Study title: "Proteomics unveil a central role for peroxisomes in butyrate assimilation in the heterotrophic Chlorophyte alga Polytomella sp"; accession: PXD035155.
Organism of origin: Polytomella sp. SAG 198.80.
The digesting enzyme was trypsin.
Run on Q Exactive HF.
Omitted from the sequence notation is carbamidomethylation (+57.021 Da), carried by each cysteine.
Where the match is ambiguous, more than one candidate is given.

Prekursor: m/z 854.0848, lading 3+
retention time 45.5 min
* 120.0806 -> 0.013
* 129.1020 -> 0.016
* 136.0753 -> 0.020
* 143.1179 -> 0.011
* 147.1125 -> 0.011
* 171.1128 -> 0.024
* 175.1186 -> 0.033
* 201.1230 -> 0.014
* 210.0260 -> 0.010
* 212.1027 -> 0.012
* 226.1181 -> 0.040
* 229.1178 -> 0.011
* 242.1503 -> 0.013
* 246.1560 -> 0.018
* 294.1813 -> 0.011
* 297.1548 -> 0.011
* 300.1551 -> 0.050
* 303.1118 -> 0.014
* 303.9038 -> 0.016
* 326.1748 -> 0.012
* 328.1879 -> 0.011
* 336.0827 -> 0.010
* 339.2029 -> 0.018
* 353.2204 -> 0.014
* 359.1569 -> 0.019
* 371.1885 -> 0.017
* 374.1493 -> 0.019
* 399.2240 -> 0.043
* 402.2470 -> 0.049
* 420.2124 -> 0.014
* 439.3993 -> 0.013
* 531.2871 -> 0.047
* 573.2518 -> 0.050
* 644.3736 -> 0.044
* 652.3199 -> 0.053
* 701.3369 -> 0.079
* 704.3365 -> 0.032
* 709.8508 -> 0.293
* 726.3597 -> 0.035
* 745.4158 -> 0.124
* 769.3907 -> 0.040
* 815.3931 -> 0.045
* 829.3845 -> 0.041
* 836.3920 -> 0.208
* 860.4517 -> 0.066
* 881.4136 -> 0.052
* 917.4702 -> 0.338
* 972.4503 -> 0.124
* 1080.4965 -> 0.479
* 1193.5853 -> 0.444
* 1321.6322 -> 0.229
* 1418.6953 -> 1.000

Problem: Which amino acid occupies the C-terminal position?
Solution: Residue: arginine (R).

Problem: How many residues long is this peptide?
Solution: It has 25 residues.

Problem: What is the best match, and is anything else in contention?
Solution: GLEVVEAACAAAPQLM(+31.99)GDTIEGVAR
ID confidence: strong

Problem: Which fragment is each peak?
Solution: 143.1179 = a2+, 171.1128 = b2+, 175.1186 = y1+, 201.1230 = internal EV-CO, 226.1181 = internal PQ, 229.1178 = internal EV, 242.1503 = internal QL, 246.1560 = y2+, 297.1548 = internal APQ, 300.1551 = b3+, 303.1118 = internal AAC, 328.1879 = internal EVV, 339.2029 = internal PQL, 374.1493 = internal AACA, 399.2240 = b4+, 402.2470 = y4+, 531.2871 = y5+, 644.3736 = y6+, 652.3199 = y12-H2O++, 701.3369 = y13-NH3++, 709.8508 = y13++, 745.4158 = y7+, 860.4517 = y8+, 917.4702 = y9+, 1080.4965 = y10+, 1193.5853 = y11+, 1321.6322 = y12+, 1418.6953 = y13+

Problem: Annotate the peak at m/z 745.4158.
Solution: m/z 745.4158 is identified as y7+, representing the last 7 residues (TIEGVAR), charge 1+.

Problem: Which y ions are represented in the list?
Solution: y1, y2, y4, y5, y6, y7, y8, y9, y10, y11, y12 and y13.